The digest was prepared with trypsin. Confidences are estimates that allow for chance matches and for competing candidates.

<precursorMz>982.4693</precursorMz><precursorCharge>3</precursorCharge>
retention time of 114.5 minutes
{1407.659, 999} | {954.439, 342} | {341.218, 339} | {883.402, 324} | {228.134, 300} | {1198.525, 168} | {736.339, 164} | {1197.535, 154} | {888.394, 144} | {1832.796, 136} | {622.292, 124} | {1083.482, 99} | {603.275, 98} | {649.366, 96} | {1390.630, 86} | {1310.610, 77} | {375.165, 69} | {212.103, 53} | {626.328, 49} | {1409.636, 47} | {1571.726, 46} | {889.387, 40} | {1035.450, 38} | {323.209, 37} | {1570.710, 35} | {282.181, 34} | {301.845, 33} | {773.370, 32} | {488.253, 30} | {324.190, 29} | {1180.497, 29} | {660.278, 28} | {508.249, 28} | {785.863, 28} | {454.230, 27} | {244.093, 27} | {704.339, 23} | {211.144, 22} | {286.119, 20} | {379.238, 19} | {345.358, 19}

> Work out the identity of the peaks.
1407.659 [y13], 954.439 [y9], 341.218 [b3], 883.402 [y8], 228.134 [b2], 736.339 [y7], 1197.535 [y11], 1832.796 [y16], 622.292 [y6], 1083.482 [y10], 603.275 [internal-PNYLD], 1390.630 [y13-NH3], 1310.610 [y12], 375.165 [internal-PNY], 212.103 [internal-PN], 626.328 [b6], 1571.726 [y14 13C], 323.209 [b3-H2O], 1570.710 [y14], 324.190 [b3-NH3], 1180.497 [y11-NH3], 660.278 [internal-PGMPNY], 508.249 [y4], 785.863 [y14++], 454.230 [internal-PLNE], 244.093 [internal-NE], 704.339 [y13++], 211.144 [internal-LP], 286.119 [internal-PGM]

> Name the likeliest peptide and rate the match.
NLLPGMPNYLDFYPLNEAFNGGGFER (0.99)

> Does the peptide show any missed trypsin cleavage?
Missed sites: 0.

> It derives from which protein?
alpha-amylase (SMACR_03618, A0A8S9A1M9), residues 270 to 295.

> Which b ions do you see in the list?
b2, b3 and b6.